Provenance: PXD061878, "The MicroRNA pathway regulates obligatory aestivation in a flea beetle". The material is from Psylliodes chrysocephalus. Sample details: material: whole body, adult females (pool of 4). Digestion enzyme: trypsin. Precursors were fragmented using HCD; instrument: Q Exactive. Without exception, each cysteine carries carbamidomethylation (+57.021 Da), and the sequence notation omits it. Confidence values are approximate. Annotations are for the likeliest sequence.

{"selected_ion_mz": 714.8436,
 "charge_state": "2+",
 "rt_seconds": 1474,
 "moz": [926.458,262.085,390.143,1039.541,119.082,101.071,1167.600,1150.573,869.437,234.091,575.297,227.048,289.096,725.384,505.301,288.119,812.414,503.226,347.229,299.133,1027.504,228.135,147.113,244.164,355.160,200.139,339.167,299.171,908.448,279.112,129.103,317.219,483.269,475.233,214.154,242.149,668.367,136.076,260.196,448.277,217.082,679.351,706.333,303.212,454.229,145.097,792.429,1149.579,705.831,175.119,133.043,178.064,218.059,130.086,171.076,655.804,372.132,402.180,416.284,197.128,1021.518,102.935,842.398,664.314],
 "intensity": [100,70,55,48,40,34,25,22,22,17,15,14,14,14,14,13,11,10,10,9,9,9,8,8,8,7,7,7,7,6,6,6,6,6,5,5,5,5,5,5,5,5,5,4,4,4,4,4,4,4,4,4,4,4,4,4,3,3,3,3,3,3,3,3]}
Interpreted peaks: 147.113 = y(1) +K | 260.196 = y(2) +L | 347.229 = y(3) +S | 448.277 = y(4) +T | 505.301 = y(5) +G | 668.367 = y(6) +Y | 725.384 = y(7) +G | 812.414 = y(8) +S | 869.437 = y(9) +G | 926.458 = y(10) +G | 1039.541 = y(11) +L | 1167.600 = y(12) +Q | 664.314 = y(13)^2 +C | 262.085 = b(2) +TC | 390.143 = b(3) +Q | 503.226 = b(4) +L | 129.103 = y(1)-18 | 130.086 = y(1)-17 | 908.448 = y(10)-18 | 1149.579 = y(12)-18 | 1150.573 = y(12)-17 | 575.297 = y(12)-18^2 | 655.804 = y(13)-17^2 | 372.132 = b(3)-18 | 234.091 = a(2) | 475.233 = a(4) | 705.831 = parent-18^2 | 706.333 = parent-17^2 | 214.154 = int(QL-28) | 228.135 = int(LGG) | 242.149 = int(QL) | 289.096 = int(CQ) | 299.171 = int(QLG) | 402.180 = int(CQL) | 101.071 = Q immonium | 133.043 = C(cam) immonium | 136.076 = Y immonium
Candidate: TCQLGGSGYGTSLK (99%)
Formula: C59H97N17O22S
Monoisotopic mass: 1427.6715 Da
Matched intensity: 76%
Backbone bonds with an ion: 13 of 13
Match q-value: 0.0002
Organism: Psylliodes chrysocephalus